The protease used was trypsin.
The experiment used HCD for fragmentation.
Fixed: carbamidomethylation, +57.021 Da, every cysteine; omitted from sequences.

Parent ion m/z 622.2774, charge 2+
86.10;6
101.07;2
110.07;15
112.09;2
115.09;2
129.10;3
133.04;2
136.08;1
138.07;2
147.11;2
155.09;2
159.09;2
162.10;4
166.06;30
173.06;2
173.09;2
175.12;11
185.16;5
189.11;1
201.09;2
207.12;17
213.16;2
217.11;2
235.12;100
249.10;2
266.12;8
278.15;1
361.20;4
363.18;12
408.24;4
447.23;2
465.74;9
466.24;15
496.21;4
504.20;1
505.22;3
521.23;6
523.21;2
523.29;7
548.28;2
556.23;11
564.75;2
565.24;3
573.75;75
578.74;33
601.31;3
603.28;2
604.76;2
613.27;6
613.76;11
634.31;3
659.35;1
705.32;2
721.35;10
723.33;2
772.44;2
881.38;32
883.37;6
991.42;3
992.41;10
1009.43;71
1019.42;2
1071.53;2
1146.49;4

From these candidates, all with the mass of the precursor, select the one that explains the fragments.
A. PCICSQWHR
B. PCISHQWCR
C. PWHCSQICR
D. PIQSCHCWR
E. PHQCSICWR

E fits best.

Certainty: 0.99
Interpreted peaks: 86.10 imm L/I, 101.07 imm Q, 110.07 imm H, 112.09 imm R-NH3, 133.04 imm C(cam), 159.09 imm W, 175.12 y1, 207.12 a2, 217.11 b2-H2O, 235.12 b2, 266.12 int(HQ), 361.20 y2, 363.18 b3, 496.21 y7-H2O++, 504.20 y3-NH3, 505.22 y7++, 521.23 y3, 523.21 b4, 564.75 y8-H2O++, 565.24 y8-NH3++, 573.75 y8++, 613.27 prec-H2O++, 613.76 prec-NH3++, 634.31 y4, 705.32 b6-H2O, 721.35 y5, 723.33 b6, 881.38 y6, 991.42 y7-H2O, 992.41 y7-NH3, 1009.43 y7, 1146.49 y8